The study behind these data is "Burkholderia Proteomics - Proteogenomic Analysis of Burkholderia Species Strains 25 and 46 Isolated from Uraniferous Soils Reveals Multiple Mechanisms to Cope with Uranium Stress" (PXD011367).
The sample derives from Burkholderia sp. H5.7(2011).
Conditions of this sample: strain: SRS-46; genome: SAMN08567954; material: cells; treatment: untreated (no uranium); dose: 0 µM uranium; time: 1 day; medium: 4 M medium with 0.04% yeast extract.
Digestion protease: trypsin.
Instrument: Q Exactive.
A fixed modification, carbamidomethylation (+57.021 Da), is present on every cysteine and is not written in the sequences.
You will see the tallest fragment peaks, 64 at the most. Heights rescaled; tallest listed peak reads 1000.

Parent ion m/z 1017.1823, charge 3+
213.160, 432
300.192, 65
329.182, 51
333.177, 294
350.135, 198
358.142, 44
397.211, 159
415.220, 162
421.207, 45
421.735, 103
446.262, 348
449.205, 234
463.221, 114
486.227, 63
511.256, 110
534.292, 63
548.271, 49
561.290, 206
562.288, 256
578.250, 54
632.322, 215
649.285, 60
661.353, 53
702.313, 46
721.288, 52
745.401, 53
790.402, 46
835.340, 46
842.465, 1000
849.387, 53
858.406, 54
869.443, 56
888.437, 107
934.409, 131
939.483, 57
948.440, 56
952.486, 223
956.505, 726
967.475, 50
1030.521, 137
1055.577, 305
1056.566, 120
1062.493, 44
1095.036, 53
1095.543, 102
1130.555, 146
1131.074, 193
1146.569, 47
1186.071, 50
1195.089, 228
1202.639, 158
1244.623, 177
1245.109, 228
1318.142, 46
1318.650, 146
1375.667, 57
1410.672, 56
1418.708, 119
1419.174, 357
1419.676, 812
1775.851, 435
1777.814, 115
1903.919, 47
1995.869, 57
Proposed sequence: LVSDFVEAEGVKPEM[+15.9949]GEFINPLADIGEK
Probability correct: 99%
Mods: oxidation on M15
Formula: C136H213N31O46S
Monoisotopic mass: 3048.5002 Da
Share of listed intensity explained: 77%
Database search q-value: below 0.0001
Order not fixed by the main ion series: L1-V2, G10-V11, P13-I19, G26-K28
Assignments:
213.160 → b(2)
300.192 → b(3)
333.177 → y(3)
350.135 → SDF internal
397.211 → b(4)-18
415.220 → b(4)
421.735 → y(8)(2+)
446.262 → y(4)
449.205 → VSDF internal
534.292 → a(5)
561.290 → y(5)
562.288 → b(5)
632.322 → y(6)
661.353 → b(6)
745.401 → y(7)
790.402 → b(7)
842.465 → y(8)
888.437 → y(16)(2+)
939.483 → y(9)-17
952.486 → y(17)(2+)
956.505 → y(9)
1030.521 → y(19)(2+)
1095.036 → y(20)(2+)
1095.543 → b(20)-18(2+)
1130.555 → y(21)(2+)
1146.569 → b(11)
1186.071 → y(22)-18(2+)
1195.089 → y(22)(2+)
1244.623 → y(23)(2+)
1245.109 → b(23)(2+)
1318.142 → y(24)(2+)
1375.667 → y(25)(2+)
1410.672 → y(26)-17(2+)
1419.174 → y(26)(2+)
1419.676 → y(26)(2+) 13C
1775.851 → y(16)
1903.919 → y(17)